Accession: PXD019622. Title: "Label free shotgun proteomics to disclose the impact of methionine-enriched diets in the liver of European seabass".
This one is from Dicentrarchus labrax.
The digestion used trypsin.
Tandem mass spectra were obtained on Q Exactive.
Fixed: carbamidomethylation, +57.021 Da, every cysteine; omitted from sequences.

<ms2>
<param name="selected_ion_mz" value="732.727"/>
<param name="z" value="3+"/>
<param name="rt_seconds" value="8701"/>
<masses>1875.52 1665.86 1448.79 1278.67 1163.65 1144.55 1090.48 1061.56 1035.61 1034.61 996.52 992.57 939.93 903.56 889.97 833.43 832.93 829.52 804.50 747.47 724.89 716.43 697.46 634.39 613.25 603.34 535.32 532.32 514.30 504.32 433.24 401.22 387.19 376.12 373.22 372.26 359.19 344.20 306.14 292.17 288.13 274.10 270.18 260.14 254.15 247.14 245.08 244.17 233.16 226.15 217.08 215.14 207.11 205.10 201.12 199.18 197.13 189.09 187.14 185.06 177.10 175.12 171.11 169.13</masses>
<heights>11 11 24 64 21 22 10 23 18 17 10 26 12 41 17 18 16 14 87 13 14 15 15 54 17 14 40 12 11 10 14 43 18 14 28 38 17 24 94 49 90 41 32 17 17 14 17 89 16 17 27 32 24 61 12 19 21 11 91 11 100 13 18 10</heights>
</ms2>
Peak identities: {"y_2 +PK": 244.17, "y_3 +K": 372.26, "y_4 +Y": 535.32, "y_5 +V": 634.39, "y_6 +I": 747.47, "y_7 +G": 804.50, "y_8 +V": 903.56, "y_9 +M": 1034.61, "y_10 +E": 1163.65, "y_11 +D": 1278.67, "y_13 +GI": 1448.79, "y_13^2": 724.89, "y_15^2 +SE": 832.93, "b_2 +GF": 205.10, "b_3 +T": 306.14, "b_5 +LL": 532.32, "y_2-H2O": 226.15, "y_19-NH3^2": 1061.56, "b_3-H2O": 288.13, "b_4-H2O": 401.22, "b_5-H2O": 514.30, "b_11-H2O": 1144.55, "a_2": 177.10, "a_5": 504.32, "internal GI": 171.11, "internal TL-CO": 187.14, "internal SE-CO": 189.09, "internal TL-H2O": 197.13, "internal LS": 201.12, "internal TL": 215.14, "internal SE": 217.08, "internal DE": 245.08, "internal VGI": 270.18, "internal SEG": 274.10, "internal YK": 292.17, "internal DEM": 376.12, "internal LSEG": 387.19, "internal GIVY": 433.24, "y_15^2 M+1": 833.43, "y_9 M+1": 1035.61}
Peptide: GFTLLSEGIDEMVGIVYKPK [secure, 99%]
Mods: none
Elemental formula: C101H162N22O30S
Calculated monoisotopic mass: 2195.1548 Da
Share of listed intensity explained: 79%
Bonds covered: 14 of 19
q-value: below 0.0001
Protein match: U5 small nuclear ribonucleoprotein 200 kDa helicase (snrnp200, A0A8C4EB94)
Position in protein: 86-105
Organism: Dicentrarchus labrax
Precursor neutral mass: 2195.159 Da